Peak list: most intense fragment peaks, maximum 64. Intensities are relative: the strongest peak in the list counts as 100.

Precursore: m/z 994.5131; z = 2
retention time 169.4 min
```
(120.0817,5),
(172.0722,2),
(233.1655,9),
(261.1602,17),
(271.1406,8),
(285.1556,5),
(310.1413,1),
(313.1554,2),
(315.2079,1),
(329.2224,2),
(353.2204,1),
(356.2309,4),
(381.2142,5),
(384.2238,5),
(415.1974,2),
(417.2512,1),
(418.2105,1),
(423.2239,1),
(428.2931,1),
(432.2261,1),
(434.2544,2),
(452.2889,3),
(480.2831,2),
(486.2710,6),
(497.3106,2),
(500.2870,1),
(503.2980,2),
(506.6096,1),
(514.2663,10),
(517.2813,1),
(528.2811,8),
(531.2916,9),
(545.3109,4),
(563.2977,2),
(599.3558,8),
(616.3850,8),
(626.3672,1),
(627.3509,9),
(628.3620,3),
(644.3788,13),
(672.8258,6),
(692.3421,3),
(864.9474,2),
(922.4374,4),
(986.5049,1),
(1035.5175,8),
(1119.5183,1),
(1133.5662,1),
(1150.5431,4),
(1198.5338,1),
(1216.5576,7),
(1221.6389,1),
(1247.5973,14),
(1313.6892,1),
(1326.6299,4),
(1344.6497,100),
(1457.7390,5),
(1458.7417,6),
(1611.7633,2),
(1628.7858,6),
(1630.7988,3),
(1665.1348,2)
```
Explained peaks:
y3 +MRK	434.2544
y4 +E	563.2977
y5 +E	692.3421
y7 +TE	922.4374
y8 +I	1035.5175
y9 +D	1150.5431
y10 +P	1247.5973
y11 +P	1344.6497
y11^2+	672.8258
y12 +L	1457.7390
y14 +GN	1628.7858
b2 +LF	261.1602
b4 +VG	417.2512
b5 +N	531.2916
b6 +L	644.3788
y11-18	1326.6299
y14-17	1611.7633
b5-17	514.2663
b6-18	626.3672
b6-17	627.3509
a2	233.1655
a5	503.2980
a6	616.3850
GN internal	172.0722
VGN internal	271.1406
GNL internal	285.1556
PPD internal	310.1413
VGNL internal	384.2238
FVGN internal	418.2105
LPPD internal	423.2239
imm. F	120.0817
y12 isotope	1458.7417
Possible peptides:
#1 LFVGNLPPDITEEEMRK (0.99)
PTMs: none; Monoisotopic mass: 1987.0085 Da; Bond coverage: 12 of 16; From protein: Non-POU domain-containing octamer-binding protein (NONO, Q15233); Residues: 76-92; Taxon: Homo sapiens; Neutral mass: 1987.012 Da

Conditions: Sample species: Homo sapiens. Experimental condition: strain: HEK293T; material: cells; method: Q Exactive, data-dependent MS/MS. Proteolytic enzyme: trypsin. Fragmented using HCD.